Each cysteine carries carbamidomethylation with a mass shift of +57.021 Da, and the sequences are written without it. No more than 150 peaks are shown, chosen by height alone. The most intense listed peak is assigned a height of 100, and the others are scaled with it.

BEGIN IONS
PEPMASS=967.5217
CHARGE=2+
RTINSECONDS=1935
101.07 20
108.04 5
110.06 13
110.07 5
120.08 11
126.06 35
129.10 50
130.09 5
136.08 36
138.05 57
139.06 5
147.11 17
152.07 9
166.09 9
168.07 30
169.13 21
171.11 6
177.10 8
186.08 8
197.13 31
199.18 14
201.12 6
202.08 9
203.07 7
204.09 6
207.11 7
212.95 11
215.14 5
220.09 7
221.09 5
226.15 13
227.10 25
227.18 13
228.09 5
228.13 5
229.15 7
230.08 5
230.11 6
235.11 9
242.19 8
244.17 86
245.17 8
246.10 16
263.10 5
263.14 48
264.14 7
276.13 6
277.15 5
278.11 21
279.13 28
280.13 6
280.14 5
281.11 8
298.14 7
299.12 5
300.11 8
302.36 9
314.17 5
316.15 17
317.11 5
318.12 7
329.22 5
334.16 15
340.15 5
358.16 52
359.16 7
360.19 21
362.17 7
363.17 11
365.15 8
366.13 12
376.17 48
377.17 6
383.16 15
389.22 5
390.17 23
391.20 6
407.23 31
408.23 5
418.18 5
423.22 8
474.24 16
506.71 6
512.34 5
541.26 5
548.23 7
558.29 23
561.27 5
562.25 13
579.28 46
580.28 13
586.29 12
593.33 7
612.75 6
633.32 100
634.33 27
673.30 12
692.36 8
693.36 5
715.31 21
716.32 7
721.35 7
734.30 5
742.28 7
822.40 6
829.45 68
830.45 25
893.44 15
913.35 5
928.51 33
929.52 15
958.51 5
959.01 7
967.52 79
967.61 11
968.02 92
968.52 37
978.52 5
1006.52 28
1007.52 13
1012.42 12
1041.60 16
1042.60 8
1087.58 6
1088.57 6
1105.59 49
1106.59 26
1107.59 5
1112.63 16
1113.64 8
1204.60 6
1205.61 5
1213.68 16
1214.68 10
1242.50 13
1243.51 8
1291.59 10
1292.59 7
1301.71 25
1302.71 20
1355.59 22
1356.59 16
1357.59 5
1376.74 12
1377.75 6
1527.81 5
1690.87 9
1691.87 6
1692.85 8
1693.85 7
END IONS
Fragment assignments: 129.10 (y1-H2O), 130.09 (y1-NH3), 136.08 (Imm-Y), 147.11 (y1), 226.15 (y2-H2O), 242.19 (b2), 244.17 (y2), 245.17 (y2 M+1), 317.11 (internal SND), 329.22 (b3), 389.22 (y3-H2O), 390.17 (internal PEY), 407.23 (y3), 408.23 (y3 M+1), 423.22 (internal PVPE), 541.26 (b5-NH3), 558.29 (b5), 586.29 (internal PVPEY), 633.32 (y5), 634.33 (y5 M+1), 693.36 (a6), 721.35 (b6), 822.40 (b7), 829.45 (y7), 830.45 (y7 M+1), 893.44 (b8), 928.51 (y8), 929.52 (y8 M+1), 958.51 (p-H2O²⁺), 959.01 (p-H2O²⁺ M+1), 967.52 (p²⁺), 968.02 (p²⁺ M+1), 968.52 (p²⁺ M+2), 978.52 (a9), 1006.52 (b9), 1007.52 (b9 M+1), 1041.60 (y9), 1042.60 (y9 M+1), 1087.58 (b10-H2O), 1088.57 (b10-NH3), 1105.59 (b10), 1106.59 (b10 M+1), 1107.59 (b10 M+2), 1112.63 (y10), 1113.64 (y10 M+1), 1213.68 (y11), 1214.68 (y11 M+1), 1301.71 (b12), 1302.71 (b12 M+1), 1376.74 (y12), 1377.75 (y12 M+1), 1527.81 (b14), 1690.87 (b15), 1691.87 (b15 M+1), 1692.85 (y15), 1693.85 (y15 M+1)
Top hit: KLSNDYTAIVPVPEYPK (confidence 0.99)
Mods: none
Formula: C90H140N20O27
Error: +4.7 ppm
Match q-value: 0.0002
Neutral mass: 1933.029 Da
Order not shown by the fragments: K1-L2, N4-D5, P11-V12, P13-E14

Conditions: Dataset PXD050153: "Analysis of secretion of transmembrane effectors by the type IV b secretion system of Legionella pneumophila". The sample was sourced from Legionella pneumophila. Proteins were digested with trypsin. Mass spectrometer: Q Exactive. Fragmentation method: HCD.